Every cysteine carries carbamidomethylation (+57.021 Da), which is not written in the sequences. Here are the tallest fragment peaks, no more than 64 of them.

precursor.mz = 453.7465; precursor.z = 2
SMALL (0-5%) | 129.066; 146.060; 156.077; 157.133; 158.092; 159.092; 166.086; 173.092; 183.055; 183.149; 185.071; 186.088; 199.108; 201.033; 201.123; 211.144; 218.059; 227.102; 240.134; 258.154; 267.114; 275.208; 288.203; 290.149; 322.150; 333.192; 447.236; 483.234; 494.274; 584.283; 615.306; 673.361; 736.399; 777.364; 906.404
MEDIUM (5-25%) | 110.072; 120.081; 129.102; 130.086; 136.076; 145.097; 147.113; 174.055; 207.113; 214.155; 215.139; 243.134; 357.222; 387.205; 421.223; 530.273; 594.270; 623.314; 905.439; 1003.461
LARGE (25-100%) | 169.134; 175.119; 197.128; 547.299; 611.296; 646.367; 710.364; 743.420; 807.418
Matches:
#1 VPVW[Trp->Kynurenin]VM[Oxidation]R (probable)
Modified residues: oxidation to kynurenine on W4 and oxidation on M6; Elemental formula: C41H67N11O10S; Order taken from the database: none
Assignments:
158.09 y1-NH3
159.09 imm(W)
169.13 a2
175.12 y1
197.13 b2
258.15 y2-CH4SO
322.15 y2
357.22 y3-CH4SO
387.21 int. PVW[Trp->Kynurenin]
421.22 y3
547.30 y4-CH4SO
594.27 y4-NH3
611.30 y4
646.37 y5-CH4SO
710.36 y5
743.42 y6-CH4SO
807.42 y6

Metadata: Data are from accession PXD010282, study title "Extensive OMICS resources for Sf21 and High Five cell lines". Species in the dataset: Spodoptera frugiperda and Trichoplusia ni. The digest was prepared with trypsin. Multiply charged fragments may be listed at their singly charged m/z, since the data were charge-deconvoluted.